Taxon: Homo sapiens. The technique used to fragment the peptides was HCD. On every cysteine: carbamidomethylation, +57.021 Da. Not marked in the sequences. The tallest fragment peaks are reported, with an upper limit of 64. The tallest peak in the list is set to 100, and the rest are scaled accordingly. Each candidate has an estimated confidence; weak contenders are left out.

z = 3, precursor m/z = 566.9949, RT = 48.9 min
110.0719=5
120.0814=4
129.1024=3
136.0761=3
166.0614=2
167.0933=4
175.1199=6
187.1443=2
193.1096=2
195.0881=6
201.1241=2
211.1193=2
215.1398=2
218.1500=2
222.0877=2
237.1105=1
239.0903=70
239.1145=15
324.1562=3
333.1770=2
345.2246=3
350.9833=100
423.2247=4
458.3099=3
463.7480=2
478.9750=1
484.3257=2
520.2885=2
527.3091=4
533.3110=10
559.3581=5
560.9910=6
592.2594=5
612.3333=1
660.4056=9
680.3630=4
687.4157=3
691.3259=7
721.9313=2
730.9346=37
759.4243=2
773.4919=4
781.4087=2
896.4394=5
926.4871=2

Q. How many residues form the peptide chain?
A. 15 amino acid residues.

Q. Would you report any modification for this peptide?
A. No.

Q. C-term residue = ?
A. The residue is arginine (R).

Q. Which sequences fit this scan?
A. THSSRPFLLTTIVAR
Confidence: firm

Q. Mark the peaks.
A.
175.1199 → y1
345.2246 → y3
458.3099 → y4
559.3581 → y5
660.4056 → y6
773.4919 → y7
687.4157 → y12^2
730.9346 → y13^2
533.3110 → y14^3
239.1145 → b2
926.4871 → b8
463.7480 → b8^2
520.2885 → b9^2
721.9313 → y13-18^2
612.3333 → b11-18^2
211.1193 → a2
560.9910 → precursor-18^3
110.0719 → H immonium
120.0814 → F immonium